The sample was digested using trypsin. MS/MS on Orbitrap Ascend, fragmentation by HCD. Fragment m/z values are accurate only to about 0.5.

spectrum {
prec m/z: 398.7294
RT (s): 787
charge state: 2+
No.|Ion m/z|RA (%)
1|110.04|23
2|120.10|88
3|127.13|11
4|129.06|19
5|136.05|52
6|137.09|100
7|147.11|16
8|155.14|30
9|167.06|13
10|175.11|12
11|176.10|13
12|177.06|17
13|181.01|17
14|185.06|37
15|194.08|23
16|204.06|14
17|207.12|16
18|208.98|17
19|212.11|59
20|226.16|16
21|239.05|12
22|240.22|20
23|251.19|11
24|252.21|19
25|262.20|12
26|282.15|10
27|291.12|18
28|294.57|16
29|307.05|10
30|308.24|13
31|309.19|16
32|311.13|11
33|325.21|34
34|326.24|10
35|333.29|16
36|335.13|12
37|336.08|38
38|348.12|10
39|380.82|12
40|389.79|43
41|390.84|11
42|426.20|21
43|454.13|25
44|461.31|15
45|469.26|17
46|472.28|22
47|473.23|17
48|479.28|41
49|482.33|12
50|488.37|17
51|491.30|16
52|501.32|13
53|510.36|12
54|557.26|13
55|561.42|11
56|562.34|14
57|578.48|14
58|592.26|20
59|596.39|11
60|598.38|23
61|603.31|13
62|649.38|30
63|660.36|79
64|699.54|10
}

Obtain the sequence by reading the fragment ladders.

The precursor sits at m/z 398.7294 with charge 2+, so the neutral mass is 795.444 Da.

y series (read from the C-terminus; start 19.018, water plus a proton):
y(n) 155.14: +136.12 = an unread stretch
y(n) 212.11: +56.97 = G
y(n) 325.21: +113.10 = L/I
y(n) 488.37: +163.16 = Y
y(n) 603.31: +114.94 = D
y(n) 660.36: +57.05 = G
Mass difference, last y ion to MH+: 136.09 = an unread stretch

b series read N-terminus first; origin at a proton (1.007):
b(n) 194.08: +193.07 = an unread stretch
b(n) 309.19: +115.11 = D
b(n) 472.28: +163.09 = Y
What is left from the last b ion to MH+ less water: 306.16 = an unread stretch

So far the sequence reads [136.09 Da]GDYLG[136.12 Da], with masses in place of the unread parts. Any L could be I.

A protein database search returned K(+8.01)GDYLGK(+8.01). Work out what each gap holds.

Gap 136.09 -> K(+8.01) (136.109)
Gap 136.12 -> K(+8.01) (136.109)
Total: 795.446 Da calculated, 795.444 Da from the precursor.

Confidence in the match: 99%
Matched peaks:
155.14  y1
212.11  y2
325.21  y3
488.37  y4
603.31  y5
660.36  y6
194.08  b2
309.19  b3
472.28  b4
137.09  y1-H2O
308.24  y3-NH3
176.10  b2-H2O
177.06  b2-NH3
291.12  b3-H2O
389.79  precursor-H2O 2+
136.05  imm. Y